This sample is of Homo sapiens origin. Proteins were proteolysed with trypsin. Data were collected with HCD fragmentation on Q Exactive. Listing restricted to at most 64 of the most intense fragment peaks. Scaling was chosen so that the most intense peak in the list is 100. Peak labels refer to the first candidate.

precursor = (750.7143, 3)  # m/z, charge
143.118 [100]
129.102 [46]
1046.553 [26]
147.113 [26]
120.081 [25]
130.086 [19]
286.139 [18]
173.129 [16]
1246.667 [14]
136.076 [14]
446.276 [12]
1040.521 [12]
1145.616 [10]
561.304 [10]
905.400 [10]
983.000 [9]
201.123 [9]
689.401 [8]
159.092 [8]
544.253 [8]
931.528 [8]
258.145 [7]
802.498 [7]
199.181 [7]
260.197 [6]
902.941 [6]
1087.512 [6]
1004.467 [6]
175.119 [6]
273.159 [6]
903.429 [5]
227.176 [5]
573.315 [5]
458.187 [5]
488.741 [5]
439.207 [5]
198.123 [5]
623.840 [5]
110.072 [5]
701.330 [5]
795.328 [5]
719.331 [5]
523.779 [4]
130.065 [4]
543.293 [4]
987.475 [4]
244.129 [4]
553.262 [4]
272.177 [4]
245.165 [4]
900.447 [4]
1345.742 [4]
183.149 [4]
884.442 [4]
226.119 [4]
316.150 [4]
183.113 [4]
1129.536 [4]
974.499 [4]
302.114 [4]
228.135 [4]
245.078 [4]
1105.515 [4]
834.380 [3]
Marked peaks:
ion	m/z
y1 +K	147.113
y2 +I	260.197
y3 +W	446.276
y4 +D	561.304
y5 +K	689.401
y7 +EL	931.528
y8 +D	1046.553
y8++	523.779
y9 +V	1145.616
y9++	573.315
y10 +T	1246.667
y10++	623.840
y11 +V	1345.742
y17++	983.000
y18++ +D	1040.521
b2 +[Carbamidomethyl]-ID	286.139
b4 +GD	458.187
b8	905.400
b9 +V	1004.467
b10 +T	1105.515
b10++	553.262
b16++	902.941
y1-H2O	129.102
y1-NH3	130.086
y4-H2O	543.293
y17-NH3++	974.499
b10-H2O	1087.512
b10-H2O++	544.253
a1	143.118
a2	258.145
internal VT-CO	173.129
internal VT-H2O	183.113
internal VT	201.123
internal DK	244.129
internal DE	245.078
internal DW	302.114
internal TVD	316.150
imm(F)	120.081
imm(W)	159.092
Putative peptide: [Carbamidomethyl]-IDGDKDGFVTVDELKDWIK - medium, 80%
Neutral mass: 2249.121 Da